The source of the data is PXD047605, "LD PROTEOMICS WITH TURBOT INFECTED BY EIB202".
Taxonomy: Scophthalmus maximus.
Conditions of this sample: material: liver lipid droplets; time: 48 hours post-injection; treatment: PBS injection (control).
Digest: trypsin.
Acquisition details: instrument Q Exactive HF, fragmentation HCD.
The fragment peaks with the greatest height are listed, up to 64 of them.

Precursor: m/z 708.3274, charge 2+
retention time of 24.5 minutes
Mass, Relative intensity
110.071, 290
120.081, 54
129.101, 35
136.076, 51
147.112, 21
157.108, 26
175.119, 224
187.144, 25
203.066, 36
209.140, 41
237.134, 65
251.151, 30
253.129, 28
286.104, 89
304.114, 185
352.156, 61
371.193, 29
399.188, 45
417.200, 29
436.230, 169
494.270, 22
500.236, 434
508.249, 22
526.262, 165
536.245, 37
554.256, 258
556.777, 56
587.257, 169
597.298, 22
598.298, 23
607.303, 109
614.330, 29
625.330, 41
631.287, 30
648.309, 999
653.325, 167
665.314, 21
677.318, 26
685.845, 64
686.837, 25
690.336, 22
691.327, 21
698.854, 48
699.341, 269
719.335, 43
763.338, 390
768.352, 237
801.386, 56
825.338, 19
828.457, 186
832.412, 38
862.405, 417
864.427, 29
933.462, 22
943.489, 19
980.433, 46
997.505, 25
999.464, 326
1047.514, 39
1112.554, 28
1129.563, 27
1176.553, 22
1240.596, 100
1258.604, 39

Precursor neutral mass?
A neutral mass of 1414.640 Da follows from (m/z − 1.00728) × 2.

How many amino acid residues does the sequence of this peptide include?
Peptide length = 12 residues.

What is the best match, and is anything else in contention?
#1 SDTLHVDPDNFR (0.99)

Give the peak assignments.
175.119  y(1) +R
436.230  y(3) +NF
648.309  y(5) +PD
763.338  y(6) +D
862.405  y(7) +V
999.464  y(8) +H
500.236  y(8)²⁺
1112.554  y(9) +L
556.777  y(9)²⁺
607.303  y(10)²⁺ +T
203.066  b(2) +SD
304.114  b(3) +T
417.200  b(4) +L
554.256  b(5) +H
653.325  b(6) +V
768.352  b(7) +D
980.433  b(9) +PD
157.108  y(1)-H2O
631.287  y(5)-NH3
598.298  y(10)-H2O²⁺
286.104  b(3)-H2O
399.188  b(4)-H2O
536.245  b(5)-H2O
526.262  a(5)
625.330  a(6)
209.140  internal HV-CO
237.134  internal HV
251.151  internal LH
110.071  immonium H
120.081  immonium F

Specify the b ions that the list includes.
b2, b3, b4, b5, b6, b7 and b9.

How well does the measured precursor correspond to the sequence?
The deviation from the calculated m/z of 708.3311 is -5.3 ppm.

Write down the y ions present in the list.
y1, y3, y5, y6, y7, y8, y9 and y10.

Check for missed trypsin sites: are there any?
No site was missed.